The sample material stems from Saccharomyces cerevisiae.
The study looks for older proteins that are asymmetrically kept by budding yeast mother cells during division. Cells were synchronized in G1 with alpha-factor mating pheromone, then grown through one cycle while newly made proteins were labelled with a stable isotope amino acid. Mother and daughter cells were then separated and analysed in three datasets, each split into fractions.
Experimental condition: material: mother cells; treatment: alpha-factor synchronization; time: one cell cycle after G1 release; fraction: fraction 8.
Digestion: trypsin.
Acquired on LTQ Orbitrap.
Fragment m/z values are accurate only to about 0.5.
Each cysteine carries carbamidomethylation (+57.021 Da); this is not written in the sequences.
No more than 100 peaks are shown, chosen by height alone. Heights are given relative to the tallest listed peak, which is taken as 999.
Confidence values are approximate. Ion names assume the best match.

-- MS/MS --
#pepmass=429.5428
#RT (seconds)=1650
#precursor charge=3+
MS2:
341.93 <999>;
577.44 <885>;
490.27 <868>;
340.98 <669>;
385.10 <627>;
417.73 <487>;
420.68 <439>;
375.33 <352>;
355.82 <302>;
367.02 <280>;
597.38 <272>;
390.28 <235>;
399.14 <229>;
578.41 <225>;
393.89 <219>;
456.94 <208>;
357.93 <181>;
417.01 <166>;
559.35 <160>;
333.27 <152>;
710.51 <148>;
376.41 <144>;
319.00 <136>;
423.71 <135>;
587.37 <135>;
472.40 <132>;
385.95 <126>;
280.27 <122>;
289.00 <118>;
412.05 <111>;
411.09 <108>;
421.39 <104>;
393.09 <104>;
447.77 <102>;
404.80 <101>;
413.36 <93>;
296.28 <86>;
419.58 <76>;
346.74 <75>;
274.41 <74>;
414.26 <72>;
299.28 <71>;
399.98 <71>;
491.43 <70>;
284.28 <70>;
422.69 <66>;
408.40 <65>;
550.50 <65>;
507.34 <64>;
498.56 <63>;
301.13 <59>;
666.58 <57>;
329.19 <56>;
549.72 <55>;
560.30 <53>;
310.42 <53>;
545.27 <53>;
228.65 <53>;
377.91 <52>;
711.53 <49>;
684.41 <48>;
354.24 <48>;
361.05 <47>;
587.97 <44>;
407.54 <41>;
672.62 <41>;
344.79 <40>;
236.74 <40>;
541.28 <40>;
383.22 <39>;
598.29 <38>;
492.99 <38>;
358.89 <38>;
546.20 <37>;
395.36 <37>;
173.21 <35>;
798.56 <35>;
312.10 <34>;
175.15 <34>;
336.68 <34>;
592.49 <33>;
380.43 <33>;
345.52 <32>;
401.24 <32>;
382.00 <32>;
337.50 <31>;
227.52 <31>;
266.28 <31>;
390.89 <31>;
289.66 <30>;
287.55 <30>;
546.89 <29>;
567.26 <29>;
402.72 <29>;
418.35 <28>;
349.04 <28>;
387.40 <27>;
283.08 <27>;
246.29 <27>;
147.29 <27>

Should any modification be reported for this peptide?
Nope.

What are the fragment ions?
175.15 = y1, 375.33 = y3, 577.44 = y5, 587.37 = y10^2+, 597.38 = b5, 710.51 = b6, 355.82 = b6^2+, 456.94 = b8^2+, 472.40 = y4-18, 417.01 = y7-18^2+, 390.28 = b7-18^2+, 447.77 = b8-18^2+, 280.27 = a3 or y5-18^2+, 490.27 = y8^2+ or y4, 423.71 = p-18^3+, 578.41 = y5 M+1, 598.29 = b5 M+1, 711.53 = b6 M+1

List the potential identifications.
#1 LGHECLSDTVR (99%)

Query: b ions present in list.
b5, b6 and b8.

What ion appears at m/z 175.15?
The signal at m/z 175.15 is annotated y1: the last residue (R), charge 1+.